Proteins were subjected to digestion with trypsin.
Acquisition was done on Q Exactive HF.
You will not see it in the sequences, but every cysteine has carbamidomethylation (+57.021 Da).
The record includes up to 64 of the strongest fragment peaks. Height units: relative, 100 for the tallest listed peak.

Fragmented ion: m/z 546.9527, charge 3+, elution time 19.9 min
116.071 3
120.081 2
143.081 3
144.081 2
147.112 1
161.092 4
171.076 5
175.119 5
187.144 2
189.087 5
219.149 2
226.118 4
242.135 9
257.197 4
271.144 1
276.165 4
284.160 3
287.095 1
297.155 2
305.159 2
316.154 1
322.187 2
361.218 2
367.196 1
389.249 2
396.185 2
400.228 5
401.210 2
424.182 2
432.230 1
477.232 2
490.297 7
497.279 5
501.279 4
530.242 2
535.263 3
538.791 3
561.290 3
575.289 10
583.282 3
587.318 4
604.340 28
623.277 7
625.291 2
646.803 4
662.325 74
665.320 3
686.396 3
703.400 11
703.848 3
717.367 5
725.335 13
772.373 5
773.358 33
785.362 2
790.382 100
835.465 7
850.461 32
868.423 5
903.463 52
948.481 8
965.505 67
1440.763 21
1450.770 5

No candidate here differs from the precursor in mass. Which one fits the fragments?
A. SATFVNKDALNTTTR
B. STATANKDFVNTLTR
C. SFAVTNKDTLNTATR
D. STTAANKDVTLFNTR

B

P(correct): 0.99
Fragment assignments:
| m/z | ion |
|---|---|
| 120.081 | imm(F) |
| 161.092 | a2 |
| 171.076 | b2-H2O |
| 175.119 | y1 |
| 189.087 | b2 |
| 276.165 | y2 |
| 389.249 | y3 |
| 490.297 | y4 |
| 538.791 | y9-NH3++ |
| 587.318 | y5-NH3 |
| 604.340 | y5 |
| 703.400 | y6 |
| 717.367 | y13-NH3++ |
| 948.481 | y8-NH3 |
| 965.505 | y8 |
| 1450.770 | y13 |